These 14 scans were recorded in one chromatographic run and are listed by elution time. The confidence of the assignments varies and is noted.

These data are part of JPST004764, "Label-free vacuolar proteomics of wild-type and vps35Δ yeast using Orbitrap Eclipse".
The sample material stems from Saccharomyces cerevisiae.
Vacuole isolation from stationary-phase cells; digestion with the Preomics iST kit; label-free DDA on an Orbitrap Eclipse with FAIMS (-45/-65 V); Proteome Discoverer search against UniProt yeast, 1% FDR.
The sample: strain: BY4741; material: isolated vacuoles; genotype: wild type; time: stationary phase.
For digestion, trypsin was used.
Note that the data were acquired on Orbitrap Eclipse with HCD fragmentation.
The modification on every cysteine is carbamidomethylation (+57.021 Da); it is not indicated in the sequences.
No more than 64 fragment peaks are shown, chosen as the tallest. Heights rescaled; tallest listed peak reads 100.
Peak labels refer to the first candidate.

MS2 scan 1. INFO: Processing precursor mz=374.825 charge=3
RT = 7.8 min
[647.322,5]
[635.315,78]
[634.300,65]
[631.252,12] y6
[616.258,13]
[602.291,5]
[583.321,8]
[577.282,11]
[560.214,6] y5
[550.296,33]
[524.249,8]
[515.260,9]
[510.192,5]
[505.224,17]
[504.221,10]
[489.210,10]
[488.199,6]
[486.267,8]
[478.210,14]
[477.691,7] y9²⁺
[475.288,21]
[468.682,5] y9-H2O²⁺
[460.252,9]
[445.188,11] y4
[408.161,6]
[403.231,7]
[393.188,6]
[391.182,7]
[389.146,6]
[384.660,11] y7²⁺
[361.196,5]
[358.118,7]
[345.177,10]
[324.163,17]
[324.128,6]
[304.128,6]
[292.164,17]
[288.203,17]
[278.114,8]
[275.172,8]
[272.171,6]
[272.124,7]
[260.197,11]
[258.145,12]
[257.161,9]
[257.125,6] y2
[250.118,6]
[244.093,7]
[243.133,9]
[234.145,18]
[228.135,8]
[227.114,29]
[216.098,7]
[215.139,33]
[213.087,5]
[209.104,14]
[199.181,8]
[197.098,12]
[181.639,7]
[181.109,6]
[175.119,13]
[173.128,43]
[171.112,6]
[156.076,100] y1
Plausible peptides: {"APDAHADMGTH": "near certain, 99%"}
Modified residues: none
Molecular formula: C45H67N15O17S
Explained intensity: 18%
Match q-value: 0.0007

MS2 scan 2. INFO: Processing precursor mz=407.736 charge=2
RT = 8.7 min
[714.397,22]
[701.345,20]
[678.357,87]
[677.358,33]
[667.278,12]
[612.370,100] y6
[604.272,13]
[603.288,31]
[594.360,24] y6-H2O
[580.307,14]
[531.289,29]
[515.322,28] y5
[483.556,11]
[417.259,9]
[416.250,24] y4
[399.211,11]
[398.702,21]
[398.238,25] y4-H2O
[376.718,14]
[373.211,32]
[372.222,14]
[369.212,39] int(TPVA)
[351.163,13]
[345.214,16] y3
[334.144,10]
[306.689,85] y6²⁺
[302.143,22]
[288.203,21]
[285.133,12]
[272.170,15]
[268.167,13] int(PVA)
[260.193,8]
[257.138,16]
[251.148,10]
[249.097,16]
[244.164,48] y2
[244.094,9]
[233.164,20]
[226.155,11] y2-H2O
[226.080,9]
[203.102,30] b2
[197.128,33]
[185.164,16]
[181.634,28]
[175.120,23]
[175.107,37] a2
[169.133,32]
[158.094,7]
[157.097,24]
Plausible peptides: {"TTPVATPK": "near certain, 99%"}
Modified residues: none
Molecular formula: C36H63N9O12
Explained intensity: 40%
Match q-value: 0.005

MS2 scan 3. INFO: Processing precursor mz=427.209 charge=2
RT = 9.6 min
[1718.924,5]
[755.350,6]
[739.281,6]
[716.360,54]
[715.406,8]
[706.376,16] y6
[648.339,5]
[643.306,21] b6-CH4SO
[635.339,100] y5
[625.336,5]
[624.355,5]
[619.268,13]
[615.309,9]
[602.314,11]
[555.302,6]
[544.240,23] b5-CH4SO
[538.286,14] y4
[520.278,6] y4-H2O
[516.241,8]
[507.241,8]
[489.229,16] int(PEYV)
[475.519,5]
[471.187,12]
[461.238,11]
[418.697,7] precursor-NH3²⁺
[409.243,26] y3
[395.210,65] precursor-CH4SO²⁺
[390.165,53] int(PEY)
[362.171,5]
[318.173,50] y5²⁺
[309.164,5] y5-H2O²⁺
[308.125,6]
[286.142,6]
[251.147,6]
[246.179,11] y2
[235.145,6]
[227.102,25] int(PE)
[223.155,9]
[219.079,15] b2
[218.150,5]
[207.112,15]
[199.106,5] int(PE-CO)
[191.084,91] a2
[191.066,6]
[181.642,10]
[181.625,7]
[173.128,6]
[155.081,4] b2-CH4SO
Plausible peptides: {"M[Oxidation]APEYVK": "near certain, 99%"}
Modified residues: oxidation on M1
Molecular formula: C38H60N8O12S
Explained intensity: 68%
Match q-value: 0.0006

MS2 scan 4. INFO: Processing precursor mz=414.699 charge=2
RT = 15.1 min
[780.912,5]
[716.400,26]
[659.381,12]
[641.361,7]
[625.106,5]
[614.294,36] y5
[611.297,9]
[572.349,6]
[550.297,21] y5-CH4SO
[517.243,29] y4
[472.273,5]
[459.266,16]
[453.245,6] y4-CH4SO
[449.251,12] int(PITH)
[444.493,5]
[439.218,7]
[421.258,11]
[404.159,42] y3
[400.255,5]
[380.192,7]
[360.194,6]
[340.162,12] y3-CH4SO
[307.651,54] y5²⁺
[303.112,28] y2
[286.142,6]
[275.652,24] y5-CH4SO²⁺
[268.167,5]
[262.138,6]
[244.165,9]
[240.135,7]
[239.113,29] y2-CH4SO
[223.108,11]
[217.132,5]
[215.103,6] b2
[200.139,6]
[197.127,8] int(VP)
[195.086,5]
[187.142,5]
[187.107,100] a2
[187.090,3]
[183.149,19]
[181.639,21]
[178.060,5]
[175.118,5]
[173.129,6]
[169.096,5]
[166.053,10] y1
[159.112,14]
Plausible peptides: {"DVPITHM[Oxidation]": "near certain, 99%"}
Modified residues: oxidation on M7
Molecular formula: C35H57N9O12S
Explained intensity: 60%
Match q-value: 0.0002

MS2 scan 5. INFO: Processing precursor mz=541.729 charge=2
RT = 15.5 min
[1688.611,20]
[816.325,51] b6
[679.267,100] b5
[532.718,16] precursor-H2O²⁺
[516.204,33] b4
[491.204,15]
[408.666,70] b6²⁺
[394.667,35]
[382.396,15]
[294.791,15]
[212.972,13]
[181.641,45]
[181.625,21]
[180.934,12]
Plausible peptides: {"RDDEYHFT": "toss-up, 55%", "another sequence or form": "toss-up, 45%"}

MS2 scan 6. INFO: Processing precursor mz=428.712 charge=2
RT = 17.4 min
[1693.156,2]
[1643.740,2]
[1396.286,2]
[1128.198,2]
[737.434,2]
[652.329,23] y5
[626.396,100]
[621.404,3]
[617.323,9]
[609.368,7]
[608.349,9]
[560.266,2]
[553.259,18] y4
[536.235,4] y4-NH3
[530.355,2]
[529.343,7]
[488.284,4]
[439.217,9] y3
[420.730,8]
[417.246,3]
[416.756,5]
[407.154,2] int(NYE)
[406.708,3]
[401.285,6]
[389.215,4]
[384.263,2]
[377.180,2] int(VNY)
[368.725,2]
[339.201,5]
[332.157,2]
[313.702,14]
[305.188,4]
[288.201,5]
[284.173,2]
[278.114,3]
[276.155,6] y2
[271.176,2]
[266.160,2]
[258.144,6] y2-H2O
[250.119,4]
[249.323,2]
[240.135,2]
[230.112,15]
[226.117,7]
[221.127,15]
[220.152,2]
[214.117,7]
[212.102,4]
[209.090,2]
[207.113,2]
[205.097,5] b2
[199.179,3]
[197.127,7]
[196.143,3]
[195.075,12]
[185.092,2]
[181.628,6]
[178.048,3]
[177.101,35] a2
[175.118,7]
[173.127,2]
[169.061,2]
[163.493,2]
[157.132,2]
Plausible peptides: {"GFVNYEK": "very likely, 95%"}
Modified residues: none
Molecular formula: C40H57N9O12
Explained intensity: 25%
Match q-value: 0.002

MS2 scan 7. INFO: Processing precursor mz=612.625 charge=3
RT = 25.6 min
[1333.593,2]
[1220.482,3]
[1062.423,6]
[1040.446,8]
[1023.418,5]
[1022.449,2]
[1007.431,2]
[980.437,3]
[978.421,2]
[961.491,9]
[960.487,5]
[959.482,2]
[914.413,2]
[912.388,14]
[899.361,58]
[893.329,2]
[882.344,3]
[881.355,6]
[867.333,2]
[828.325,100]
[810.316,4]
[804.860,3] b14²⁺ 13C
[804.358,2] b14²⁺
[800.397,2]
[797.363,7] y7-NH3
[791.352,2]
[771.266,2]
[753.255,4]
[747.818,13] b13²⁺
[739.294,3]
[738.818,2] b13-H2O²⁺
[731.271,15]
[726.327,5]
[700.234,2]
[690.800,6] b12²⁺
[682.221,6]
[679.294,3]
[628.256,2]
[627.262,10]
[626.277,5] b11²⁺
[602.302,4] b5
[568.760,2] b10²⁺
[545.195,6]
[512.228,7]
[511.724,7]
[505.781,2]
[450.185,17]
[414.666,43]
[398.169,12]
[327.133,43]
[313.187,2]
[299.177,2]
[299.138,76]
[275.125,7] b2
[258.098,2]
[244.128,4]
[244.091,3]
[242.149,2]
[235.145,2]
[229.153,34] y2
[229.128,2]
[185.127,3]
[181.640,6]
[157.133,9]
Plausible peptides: {"HHVVEPHDANDENLPL": "very likely, 90%"}
Modified residues: none
Molecular formula: C79H118N24O27
Explained intensity: 13%
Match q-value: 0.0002

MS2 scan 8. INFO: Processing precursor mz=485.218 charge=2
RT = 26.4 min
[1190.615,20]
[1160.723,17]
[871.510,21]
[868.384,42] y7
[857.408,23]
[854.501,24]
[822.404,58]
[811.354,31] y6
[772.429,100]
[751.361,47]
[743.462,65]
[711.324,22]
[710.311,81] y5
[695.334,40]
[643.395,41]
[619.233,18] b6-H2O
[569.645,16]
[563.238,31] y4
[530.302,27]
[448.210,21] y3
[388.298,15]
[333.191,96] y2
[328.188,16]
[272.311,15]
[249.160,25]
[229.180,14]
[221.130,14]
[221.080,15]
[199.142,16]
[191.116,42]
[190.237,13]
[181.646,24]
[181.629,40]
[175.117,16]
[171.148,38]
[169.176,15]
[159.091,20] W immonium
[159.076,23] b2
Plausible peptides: {"TGTFDDWK": "near certain, 99%"}
Modified residues: none
Molecular formula: C44H60N10O15
Explained intensity: 30%
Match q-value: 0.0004

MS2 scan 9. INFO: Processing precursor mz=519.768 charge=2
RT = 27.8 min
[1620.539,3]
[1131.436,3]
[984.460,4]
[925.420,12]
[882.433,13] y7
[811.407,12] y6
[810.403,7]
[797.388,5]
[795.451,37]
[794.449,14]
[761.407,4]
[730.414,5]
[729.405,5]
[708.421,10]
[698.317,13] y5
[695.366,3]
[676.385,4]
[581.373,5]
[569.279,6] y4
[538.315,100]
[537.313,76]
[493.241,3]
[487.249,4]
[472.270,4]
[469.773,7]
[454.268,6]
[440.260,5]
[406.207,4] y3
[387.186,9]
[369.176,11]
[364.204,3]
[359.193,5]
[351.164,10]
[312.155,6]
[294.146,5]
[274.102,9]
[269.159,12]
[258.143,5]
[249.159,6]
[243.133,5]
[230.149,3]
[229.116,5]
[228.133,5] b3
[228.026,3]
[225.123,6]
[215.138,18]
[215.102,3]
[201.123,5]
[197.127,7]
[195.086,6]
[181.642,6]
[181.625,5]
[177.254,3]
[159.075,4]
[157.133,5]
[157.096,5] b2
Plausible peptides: {"GVALEYCVK": "very likely, 85%", "another sequence or form": "long shot, 15%"}
Modified residues: only the fixed ones
Molecular formula: C46H75N11O14S
Explained intensity: 10%
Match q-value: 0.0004

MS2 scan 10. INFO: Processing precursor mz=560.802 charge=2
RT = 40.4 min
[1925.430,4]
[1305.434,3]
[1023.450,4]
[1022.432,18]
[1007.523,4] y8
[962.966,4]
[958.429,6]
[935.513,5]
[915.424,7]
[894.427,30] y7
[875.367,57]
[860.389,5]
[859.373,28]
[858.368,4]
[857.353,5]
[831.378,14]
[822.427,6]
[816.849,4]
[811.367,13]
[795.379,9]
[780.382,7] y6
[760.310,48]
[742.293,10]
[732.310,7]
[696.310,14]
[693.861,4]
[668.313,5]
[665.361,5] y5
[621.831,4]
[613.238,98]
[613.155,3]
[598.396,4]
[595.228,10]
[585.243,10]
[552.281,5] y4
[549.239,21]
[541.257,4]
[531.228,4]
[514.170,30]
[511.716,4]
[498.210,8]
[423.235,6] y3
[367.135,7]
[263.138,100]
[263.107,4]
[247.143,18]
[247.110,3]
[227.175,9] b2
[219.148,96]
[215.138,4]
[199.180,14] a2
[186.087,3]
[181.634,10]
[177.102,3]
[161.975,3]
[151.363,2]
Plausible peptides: {"LLNDIEFTR": "very likely, 90%"}
Modified residues: none
Molecular formula: C50H81N13O16
Explained intensity: 10%
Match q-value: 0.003

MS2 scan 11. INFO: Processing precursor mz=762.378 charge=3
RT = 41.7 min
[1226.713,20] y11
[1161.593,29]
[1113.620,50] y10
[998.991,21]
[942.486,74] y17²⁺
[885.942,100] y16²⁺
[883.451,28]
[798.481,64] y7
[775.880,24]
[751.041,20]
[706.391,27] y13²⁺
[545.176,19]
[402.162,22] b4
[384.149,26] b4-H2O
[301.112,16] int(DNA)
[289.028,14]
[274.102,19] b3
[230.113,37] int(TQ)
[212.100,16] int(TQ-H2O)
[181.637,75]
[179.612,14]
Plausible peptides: {"GDTQIDEDNAISLDPTRLPSK": "very likely, 90%"}
Modified residues: none
Molecular formula: C95H157N27O38
Explained intensity: 66%
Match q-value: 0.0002

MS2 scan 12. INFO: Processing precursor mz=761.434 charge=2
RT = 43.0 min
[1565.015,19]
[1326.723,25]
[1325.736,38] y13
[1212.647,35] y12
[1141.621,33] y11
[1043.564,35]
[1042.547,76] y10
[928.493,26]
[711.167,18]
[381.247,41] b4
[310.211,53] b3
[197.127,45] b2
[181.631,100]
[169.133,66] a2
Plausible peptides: {"PVLAVNNGGPLETIK": "very likely, 90%"}
Modified residues: none
Molecular formula: C68H116N18O21
Explained intensity: 63%
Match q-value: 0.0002

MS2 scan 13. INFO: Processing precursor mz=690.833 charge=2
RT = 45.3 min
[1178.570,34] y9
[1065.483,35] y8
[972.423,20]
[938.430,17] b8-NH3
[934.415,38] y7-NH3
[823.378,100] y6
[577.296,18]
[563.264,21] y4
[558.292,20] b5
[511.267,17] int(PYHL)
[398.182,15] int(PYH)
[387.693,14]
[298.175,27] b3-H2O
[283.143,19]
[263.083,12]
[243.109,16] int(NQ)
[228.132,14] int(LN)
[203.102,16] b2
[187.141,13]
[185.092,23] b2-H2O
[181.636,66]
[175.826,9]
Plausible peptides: {"TTLNQPYHLM[Oxidation]F": "very likely, 90%"}
Modified residues: oxidation on M10
Molecular formula: C63H93N15O18S
Explained intensity: 70%
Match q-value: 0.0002

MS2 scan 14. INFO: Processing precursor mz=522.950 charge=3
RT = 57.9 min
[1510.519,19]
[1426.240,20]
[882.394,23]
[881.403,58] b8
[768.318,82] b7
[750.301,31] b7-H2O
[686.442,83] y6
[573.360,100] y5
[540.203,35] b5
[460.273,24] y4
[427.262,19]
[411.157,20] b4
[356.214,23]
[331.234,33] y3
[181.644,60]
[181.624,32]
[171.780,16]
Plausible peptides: {"EHSGELDILIELAK": "near certain, 99%"}
Modified residues: none
Molecular formula: C69H115N17O24
Explained intensity: 69%
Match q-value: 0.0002